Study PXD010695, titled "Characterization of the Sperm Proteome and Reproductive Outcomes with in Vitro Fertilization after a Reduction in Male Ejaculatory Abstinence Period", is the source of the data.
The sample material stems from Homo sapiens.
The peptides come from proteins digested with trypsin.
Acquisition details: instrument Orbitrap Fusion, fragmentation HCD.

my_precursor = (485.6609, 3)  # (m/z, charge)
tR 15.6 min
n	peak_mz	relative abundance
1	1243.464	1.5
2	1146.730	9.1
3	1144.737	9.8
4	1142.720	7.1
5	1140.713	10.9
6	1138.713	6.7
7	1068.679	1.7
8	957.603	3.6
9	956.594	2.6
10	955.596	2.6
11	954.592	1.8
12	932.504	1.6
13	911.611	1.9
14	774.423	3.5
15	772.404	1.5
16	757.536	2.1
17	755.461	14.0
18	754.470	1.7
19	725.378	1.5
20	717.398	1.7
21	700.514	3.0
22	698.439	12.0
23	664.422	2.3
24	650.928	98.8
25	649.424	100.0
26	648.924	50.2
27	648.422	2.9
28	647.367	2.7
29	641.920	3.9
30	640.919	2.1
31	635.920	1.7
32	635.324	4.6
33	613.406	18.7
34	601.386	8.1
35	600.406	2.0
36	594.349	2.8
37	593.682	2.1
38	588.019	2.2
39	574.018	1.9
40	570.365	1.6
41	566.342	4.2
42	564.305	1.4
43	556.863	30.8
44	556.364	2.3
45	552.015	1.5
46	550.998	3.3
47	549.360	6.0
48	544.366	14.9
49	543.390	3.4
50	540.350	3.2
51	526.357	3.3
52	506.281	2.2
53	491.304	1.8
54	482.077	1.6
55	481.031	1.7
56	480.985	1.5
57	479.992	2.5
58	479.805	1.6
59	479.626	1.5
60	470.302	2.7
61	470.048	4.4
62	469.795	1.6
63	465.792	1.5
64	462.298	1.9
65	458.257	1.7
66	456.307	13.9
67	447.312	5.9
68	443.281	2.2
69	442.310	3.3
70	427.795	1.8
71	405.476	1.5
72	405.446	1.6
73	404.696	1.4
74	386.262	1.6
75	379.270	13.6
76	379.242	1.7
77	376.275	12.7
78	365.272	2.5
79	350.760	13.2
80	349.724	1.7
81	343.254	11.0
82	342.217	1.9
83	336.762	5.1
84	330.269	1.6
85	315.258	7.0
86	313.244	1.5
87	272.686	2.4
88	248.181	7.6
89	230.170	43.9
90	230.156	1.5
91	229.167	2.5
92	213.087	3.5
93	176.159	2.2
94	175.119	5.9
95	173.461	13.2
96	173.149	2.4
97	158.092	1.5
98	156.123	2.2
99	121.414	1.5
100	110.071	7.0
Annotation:
tag ion: 230.170
y3(2+): 272.686
a1: 315.258
b1: 343.254
y5(2+): 349.724
b2(2+): 350.760
y1: 376.275
b3(2+): 379.270
b4(2+): 427.795
y2: 447.312
b5(2+): 456.307
y3-18: 526.357
b7(2+): 540.350
y3: 544.366
y7(2+): 556.863
y4: 601.386
y5: 698.439
b2: 700.514
y6: 755.461
b3: 757.536
b5: 911.611
Shortlist:
1. (tmt)-IK(tmt)GPGPAK(tmt) (secure)
Modifications: a TMT 6/10/11-plex tag on the N-terminus, a TMT 6/10/11-plex tag on K2 and a TMT 6/10/11-plex tag on K8 | Precursor error: +1.3 ppm | Intensity explained: 31% | Protein match: Protein CIMAP1C (CIMAP1C, Q8IXM7) | Organism: Homo sapiens